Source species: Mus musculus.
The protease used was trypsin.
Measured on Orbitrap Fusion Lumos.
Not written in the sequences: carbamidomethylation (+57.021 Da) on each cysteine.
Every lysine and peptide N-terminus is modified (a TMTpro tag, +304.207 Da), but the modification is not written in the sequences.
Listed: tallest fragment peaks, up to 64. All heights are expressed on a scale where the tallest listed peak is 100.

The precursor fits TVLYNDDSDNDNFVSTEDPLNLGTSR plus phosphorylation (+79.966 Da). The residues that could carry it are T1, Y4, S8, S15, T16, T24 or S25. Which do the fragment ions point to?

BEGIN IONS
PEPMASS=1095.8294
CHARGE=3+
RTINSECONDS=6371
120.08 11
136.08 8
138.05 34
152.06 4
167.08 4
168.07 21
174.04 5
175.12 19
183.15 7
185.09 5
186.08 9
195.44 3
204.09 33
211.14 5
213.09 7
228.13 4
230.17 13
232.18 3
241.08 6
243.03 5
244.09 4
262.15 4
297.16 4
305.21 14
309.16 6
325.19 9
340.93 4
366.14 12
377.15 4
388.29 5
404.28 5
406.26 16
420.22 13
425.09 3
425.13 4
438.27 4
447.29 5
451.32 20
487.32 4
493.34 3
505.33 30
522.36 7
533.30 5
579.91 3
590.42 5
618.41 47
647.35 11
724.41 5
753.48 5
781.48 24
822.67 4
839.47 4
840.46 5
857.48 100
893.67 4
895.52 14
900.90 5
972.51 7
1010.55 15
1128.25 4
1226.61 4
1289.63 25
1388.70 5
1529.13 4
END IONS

It sits on S8: TVLYNDDS[+79.9663]DNDNFVSTEDPLNLGTSR. On the basis of b4 at 781.48, b5 at 895.52 and b6 at 1010.55, the site that fits is S8, not Y4. Judged by b2 at 505.33, b3 at 618.41 and b4 at 781.48, the fit is to S8 and not to T1. Putting the modification on S8 matches y12 at 1289.63 and y13 at 1388.70; putting it on S15 does not.

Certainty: 99%
Fragment ions: y8 857.48; b3 618.41; b2 505.33; y12 1289.63; b4 781.48; y1 175.12; b1 406.26; b6 1010.55; b5 895.52; whole tag 305.21; y4 420.22; y6 647.35; immonium F 120.08; int PLN 325.19; immonium Y 136.08; int PL-CO 183.15; y9 972.51; int DP 213.09; y13 1388.70; y5 533.30; a3 590.42; y8-NH3 840.46; int DP-CO 185.09; a4 753.48; int PL 211.14; y2 262.15; b2-H2O 487.32; int DNF 377.15; y8-H2O 839.47; int PLNL 438.27; int LN 228.13